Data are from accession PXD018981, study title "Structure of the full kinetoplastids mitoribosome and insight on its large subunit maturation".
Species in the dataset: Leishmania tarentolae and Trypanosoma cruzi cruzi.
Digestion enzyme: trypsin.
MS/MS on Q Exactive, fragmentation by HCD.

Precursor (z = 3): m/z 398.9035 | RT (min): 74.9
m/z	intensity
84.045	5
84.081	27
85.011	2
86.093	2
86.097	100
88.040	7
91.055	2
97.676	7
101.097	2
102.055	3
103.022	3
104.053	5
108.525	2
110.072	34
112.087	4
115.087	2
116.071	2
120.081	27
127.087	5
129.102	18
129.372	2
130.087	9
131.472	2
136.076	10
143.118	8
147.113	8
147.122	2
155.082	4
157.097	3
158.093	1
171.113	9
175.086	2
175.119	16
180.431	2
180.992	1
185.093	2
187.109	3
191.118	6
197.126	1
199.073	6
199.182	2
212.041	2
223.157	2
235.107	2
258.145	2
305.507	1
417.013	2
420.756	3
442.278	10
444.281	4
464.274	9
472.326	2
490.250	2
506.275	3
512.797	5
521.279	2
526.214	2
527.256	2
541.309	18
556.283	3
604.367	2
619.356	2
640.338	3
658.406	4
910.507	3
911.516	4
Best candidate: LGPSERLPGLR
P(correct): 0.99
Mods: none
Theoretical neutral mass: 1193.6881 Da
Precursor mass error: +0.5 ppm
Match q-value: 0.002
Protein's organism: Leishmania tarentolae
Neutral mass: 1193.689 Da
Peaks accounted for:
- Imm-L/I, 86.097
- y10^2, 541.309
- y1, 175.119
- y4, 442.278
- y8^2, 464.274
- b2, 171.113
- a2, 143.118
- int GP-CO, 127.087
- y9^2, 512.797
- Imm-E-H2O, 84.045
- Imm-R-NH3, 112.087
- int GP, 155.082
- Imm-E, 102.055
- int PS-CO, 157.097
- y8-NH3, 910.507
- y7^2, 420.756
- b6, 640.338
- int PS, 185.093
- y1-NH3, 158.093